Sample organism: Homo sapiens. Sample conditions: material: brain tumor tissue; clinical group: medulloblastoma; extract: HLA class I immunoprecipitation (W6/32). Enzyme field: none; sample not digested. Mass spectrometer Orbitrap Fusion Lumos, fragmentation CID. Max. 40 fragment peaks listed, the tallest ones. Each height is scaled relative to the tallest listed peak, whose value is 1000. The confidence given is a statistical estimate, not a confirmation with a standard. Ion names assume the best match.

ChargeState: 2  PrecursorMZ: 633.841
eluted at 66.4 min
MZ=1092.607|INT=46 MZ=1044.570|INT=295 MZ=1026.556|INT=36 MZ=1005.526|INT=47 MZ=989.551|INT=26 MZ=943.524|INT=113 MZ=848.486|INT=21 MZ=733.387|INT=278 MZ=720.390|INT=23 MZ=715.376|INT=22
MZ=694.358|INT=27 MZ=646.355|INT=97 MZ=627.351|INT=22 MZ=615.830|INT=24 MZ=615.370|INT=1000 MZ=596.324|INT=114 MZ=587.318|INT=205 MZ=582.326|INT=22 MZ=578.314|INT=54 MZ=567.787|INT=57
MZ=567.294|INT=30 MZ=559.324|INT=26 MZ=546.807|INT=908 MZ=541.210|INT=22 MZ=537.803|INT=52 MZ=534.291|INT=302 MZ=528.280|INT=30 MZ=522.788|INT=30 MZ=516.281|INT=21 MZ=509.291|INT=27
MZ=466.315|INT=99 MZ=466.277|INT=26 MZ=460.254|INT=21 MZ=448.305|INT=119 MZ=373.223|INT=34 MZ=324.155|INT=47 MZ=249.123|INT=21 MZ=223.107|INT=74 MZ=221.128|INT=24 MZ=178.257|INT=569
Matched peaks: y10^2 (546.807), y5 (534.291), b10 (1044.570), b7 (733.387), b11-H2O^2 (587.318), b11^2 (596.324), b9 (943.524), b6 (646.355), y2 (223.107), y10-H2O^2 (537.803), y3 (324.155), y10 (1092.607), b10-H2O (1026.556), internal PFK (373.223), b10^2 (522.788), internal PFKVS (559.324), internal TF-CO (221.128), y7 (720.390), b7-H2O (715.376), y8 (848.486), internal TF (249.123), internal SPFK (460.254), y5-H2O (516.281)
Call: SSPFKVSPLTFG, probability 99%
PTMs: none | Calculated mass: 1265.6656 Da | Explained intensity: 56% | Bonds covered: 8 of 11 | Source protein: Caveolae-associated protein 2 (CAVIN2, O95810) | Location: 287-298